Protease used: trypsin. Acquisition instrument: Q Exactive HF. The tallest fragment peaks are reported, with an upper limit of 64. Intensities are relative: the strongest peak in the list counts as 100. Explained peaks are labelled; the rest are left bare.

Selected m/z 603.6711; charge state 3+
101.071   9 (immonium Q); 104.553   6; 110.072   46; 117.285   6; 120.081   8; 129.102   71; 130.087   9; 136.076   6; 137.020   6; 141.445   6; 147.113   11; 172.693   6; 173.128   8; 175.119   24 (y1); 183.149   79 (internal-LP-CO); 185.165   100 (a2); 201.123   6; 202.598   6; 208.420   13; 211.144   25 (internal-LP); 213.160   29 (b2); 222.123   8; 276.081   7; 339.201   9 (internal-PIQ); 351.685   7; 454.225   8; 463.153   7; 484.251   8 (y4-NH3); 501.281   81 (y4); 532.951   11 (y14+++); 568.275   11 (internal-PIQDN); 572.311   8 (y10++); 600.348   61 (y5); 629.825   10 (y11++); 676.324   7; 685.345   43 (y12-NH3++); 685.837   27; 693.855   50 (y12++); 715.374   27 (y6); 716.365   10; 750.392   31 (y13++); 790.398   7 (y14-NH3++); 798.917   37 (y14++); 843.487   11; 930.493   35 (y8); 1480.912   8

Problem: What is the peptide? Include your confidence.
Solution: VLPIQDNVSKDVPQTR 0.90